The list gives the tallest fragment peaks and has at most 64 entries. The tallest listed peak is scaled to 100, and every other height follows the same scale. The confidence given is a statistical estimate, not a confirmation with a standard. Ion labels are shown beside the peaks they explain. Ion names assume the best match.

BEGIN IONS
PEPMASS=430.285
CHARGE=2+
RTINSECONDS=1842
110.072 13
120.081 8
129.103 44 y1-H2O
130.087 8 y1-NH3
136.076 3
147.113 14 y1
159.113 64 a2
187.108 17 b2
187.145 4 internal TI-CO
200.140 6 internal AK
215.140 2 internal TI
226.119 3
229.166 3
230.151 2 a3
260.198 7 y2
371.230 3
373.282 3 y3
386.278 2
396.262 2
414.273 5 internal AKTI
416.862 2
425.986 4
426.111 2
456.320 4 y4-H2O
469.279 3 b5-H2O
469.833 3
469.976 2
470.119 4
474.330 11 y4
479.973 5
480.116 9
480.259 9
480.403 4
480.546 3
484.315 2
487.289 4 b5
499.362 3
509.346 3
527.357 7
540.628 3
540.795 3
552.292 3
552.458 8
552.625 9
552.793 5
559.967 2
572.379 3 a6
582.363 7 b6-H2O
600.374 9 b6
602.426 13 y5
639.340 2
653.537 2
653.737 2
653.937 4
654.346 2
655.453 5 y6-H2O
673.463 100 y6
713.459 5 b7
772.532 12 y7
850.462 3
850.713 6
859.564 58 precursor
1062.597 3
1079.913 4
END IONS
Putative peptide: SVAKTILK
ID confidence: high
PTMs: none | Theoretical neutral mass: 858.5539 Da | Intensity explained: 72% | Precursor neutral mass: 858.555 Da | Order not fixed by the main ion series: none

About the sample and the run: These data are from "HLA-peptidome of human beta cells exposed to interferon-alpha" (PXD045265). The material is from Homo sapiens. The sample: strain: ECN90 beta-cell line; material: pancreatic beta cells; treatment: interferon-alpha; fraction: even HPLC fractions pool. Measurement was carried out with no protease digestion. Which instrument? Q Exactive HF.